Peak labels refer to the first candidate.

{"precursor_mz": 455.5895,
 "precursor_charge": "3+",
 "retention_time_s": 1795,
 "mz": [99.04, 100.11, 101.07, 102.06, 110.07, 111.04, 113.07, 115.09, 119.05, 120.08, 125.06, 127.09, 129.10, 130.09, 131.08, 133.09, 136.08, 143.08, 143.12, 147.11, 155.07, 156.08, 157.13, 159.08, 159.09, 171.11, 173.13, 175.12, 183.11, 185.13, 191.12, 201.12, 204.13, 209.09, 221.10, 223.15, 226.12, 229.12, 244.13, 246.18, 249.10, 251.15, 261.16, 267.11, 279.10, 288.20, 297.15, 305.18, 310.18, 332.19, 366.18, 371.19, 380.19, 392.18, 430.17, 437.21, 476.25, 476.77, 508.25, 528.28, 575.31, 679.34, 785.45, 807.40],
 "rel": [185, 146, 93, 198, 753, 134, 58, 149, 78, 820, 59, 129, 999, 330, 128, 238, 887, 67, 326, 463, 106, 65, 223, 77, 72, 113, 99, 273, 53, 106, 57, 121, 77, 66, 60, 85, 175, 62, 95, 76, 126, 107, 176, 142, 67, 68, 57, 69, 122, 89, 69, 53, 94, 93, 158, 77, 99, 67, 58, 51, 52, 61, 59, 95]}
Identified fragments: 147.11 (y1+ +K); 261.16 (y2+ +N); 131.08 (y2++); 332.19 (y3+ +A); 476.77 (y8++); 185.13 (b2+ +IA); 129.10 (y1-H2O+); 130.09 (y1-NH3+); 244.13 (y2-NH3+); 157.13 (a2+); 366.18 (internal-VEH); 371.19 (internal-LEQ); 380.19 (internal-EHL); 437.21 (internal-AVEH); 101.07 (Q immonium); 102.06 (E immonium); 110.07 (H immonium)
Peptide candidates:
1. IAVEHLEQIANK (prob. 0.90)
PTMs: none | Elemental formula: C60H101N17O19 | Monoisotopic mass: 1363.7460 Da | Mass error: +0.5 ppm | Cleavages seen: 5 of 11 | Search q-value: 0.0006 | Observed mass: 1363.747 Da

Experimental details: enzyme=trypsin. The technique used to fragment the peptides was HCD.